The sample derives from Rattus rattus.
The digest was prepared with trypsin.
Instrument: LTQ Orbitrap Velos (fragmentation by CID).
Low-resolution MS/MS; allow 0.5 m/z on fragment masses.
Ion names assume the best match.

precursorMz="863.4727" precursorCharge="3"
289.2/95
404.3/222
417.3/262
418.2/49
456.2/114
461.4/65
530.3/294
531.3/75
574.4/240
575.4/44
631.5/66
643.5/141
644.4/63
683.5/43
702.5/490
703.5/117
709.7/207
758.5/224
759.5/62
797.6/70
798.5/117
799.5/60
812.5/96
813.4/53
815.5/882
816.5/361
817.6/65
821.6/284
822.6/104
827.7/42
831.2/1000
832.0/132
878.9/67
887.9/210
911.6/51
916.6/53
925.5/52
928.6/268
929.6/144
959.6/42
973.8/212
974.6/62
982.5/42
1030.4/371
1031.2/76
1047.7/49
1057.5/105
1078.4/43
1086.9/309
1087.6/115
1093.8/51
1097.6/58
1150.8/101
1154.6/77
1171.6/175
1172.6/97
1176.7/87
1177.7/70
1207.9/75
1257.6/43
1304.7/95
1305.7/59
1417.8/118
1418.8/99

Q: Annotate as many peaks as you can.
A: y2 = 289.2, y3 = 417.3, y4 = 530.3, y5 = 643.5, y6 = 758.5, y7 = 815.5, y8 = 928.6, y9 = 1057.5, y10 = 1171.6, b1 = 404.3, b2 = 461.4, b3 = 574.4, b4 = 631.5, b5 = 702.5, b8 = 1047.7, b9 = 1176.7, b10 = 1304.7, b11 = 1417.8, b11++ = 709.7, b13++ = 831.2, b14++ = 887.9, b16++ = 973.8, b17++ = 1030.4, b18++ = 1086.9, b19++ = 1150.8, b20++ = 1207.9, y7-NH3 = 798.5, y8-NH3 = 911.6, y10-NH3 = 1154.6, y3 13C = 418.2, y4 13C = 531.3, b3 13C = 575.4, y5 13C = 644.4, b5 13C = 703.5, y6 13C = 759.5, y7-NH3 13C = 799.5, y7 13C = 816.5, y8 13C = 929.6, y10 13C = 1172.6, b9 13C = 1177.7, b10 13C = 1305.7, b11 13C = 1418.8

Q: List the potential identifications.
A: (itraq8)-VGIGAFPTEQINEIGDLLQNR, 0.99

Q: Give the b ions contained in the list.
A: b1, b2, b3, b4, b5, b8, b9, b10, b11, b13, b14, b16, b17, b18, b19 and b20.

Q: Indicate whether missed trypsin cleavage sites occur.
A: None present.

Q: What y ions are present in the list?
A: y2, y3, y4, y5, y6, y7, y8, y9 and y10.